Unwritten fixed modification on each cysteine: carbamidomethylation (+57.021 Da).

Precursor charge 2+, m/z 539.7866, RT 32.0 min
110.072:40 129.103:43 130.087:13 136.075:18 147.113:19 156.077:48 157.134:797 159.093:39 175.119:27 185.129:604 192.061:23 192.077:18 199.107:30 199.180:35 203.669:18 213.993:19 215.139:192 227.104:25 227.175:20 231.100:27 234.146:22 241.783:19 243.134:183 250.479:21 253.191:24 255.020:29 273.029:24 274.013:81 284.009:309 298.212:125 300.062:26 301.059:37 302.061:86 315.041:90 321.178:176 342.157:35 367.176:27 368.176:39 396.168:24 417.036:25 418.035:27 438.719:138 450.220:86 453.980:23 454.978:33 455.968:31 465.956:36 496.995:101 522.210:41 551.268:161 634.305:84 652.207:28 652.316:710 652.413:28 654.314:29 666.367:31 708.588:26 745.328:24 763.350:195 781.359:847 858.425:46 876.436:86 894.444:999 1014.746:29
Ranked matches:
#1 ALLETTESSK (confidence 0.99)
Mods: none | Theoretical neutral mass: 1077.5554 Da | Mass error: +3.0 ppm | Source protein: Period circadian protein homolog 1 (PER1, O15534) | Residues: 82-91 | Taxon: Homo sapiens | Measured neutral mass: 1077.559 Da | Residues whose order the peaks leave open: A1-L2
Peaks accounted for: [(147.11, "y1"), (234.15, "y2"), (321.18, "y3"), (450.22, "y4"), (551.27, "y5"), (652.32, "y6"), (781.36, "y7"), (894.44, "y8"), (185.13, "b2"), (298.21, "b3"), (129.10, "y1-H2O"), (130.09, "y1-NH3"), (634.31, "y6-H2O"), (763.35, "y7-H2O"), (876.44, "y8-H2O"), (438.72, "y8-H2O^2+"), (157.13, "a2"), (199.18, "int(LL-CO)"), (215.14, "int(LE-CO)"), (227.18, "int(LL)"), (231.10, "int(ET)"), (243.13, "int(LE)")]

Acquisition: Species sampled: Homo sapiens. Peptides were fragmented with HCD.